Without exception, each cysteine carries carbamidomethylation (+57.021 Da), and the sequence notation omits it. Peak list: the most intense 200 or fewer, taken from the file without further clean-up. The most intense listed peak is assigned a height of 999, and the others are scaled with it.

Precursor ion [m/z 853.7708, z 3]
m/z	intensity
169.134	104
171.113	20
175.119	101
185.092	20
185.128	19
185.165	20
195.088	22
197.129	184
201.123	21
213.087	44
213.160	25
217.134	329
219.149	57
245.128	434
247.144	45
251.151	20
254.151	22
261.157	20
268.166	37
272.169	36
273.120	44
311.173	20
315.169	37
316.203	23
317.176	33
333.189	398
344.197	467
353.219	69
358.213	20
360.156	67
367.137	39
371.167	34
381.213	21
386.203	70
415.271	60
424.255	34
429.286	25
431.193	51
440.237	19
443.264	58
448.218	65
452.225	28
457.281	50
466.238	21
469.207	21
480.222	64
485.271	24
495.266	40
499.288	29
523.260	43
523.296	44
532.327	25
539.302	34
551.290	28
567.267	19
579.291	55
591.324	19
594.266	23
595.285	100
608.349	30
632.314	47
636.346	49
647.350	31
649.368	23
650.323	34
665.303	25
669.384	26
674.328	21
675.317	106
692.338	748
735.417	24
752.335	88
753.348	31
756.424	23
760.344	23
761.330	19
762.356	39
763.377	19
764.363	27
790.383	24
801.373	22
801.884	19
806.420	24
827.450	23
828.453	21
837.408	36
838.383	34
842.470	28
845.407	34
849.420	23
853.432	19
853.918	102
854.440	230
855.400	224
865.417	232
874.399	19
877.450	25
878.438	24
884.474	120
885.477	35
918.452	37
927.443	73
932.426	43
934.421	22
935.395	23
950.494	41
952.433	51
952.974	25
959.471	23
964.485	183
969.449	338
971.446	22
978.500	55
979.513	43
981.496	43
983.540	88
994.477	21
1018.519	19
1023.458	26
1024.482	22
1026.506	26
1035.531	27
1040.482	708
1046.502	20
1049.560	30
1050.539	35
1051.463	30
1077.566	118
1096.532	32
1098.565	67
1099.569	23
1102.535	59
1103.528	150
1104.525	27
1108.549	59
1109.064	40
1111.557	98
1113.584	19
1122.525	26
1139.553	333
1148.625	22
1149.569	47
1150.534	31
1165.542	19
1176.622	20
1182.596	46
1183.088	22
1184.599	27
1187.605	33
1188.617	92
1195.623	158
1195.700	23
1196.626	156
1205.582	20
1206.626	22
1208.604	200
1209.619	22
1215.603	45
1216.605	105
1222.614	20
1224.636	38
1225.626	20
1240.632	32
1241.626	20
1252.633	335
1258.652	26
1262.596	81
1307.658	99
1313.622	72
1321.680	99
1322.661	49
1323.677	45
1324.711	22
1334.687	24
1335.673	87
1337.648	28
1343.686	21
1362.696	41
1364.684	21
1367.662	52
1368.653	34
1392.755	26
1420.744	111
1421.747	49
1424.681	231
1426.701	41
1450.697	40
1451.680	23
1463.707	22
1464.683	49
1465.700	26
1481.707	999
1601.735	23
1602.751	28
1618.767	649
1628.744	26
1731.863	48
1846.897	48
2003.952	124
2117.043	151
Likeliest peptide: VPFVLSANLHGGDLVANYPFDASR
Reliability: near certain, 99%
Also possible: none
Calculated monoisotopic mass: 2558.2918 Da
Error: -0.5 ppm
Explained intensity: 55%
Bond coverage: 20 of 23
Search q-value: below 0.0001
Measured neutral mass: 2558.291 Da
Residues whose order the peaks leave open: V1-P2, S6-N8
Matched peaks:
169.13 a2
171.11 internal VA
175.12 y1
185.17 internal VL-CO
195.09 internal HG
197.13 b2
201.12 internal LS
213.16 internal VL
219.15 internal FV-CO
245.13 y2-NH3
247.14 internal FV
251.15 internal LH
273.12 internal SAN
316.20 a3
333.19 y3
344.20 b3
360.16 internal PFD
367.14 internal HGGD
386.20 internal LSAN
415.27 a4
431.19 y4-NH3
443.26 b4
448.22 y4
457.28 internal PFVL
595.29 y5
674.33 y6-H2O
675.32 y6-NH3
692.34 y6
801.37 y15-NH3(2+)
838.38 y7-NH3
855.40 y7
969.45 y8
1023.46 y9-NH3
1040.48 y9
1108.55 y21(2+)
1122.53 y10-NH3
1139.55 y10
1149.57 b22(2+)
1184.60 b23-NH3(2+)
1252.63 y11
1367.66 y12
1420.74 b14
1421.75 b14 iso1
1424.68 y13
1463.71 y14-H2O
1464.68 y14-NH3
1481.71 y14
1601.74 y15-NH3
1602.75 y15-NH3 iso1
1618.77 y15
1731.86 y16
2003.95 y19
2117.04 y20

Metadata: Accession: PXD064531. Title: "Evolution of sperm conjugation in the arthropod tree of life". Sample conditions: organism: Cuerna striata; material: spermatostyles (pooled from several males); extract: SDS-PAGE gel slice, in-gel tryptic digest; fraction: gel slice 3. Protein cleavage by trypsin. For these measurements the instrument was Orbitrap Fusion Lumos.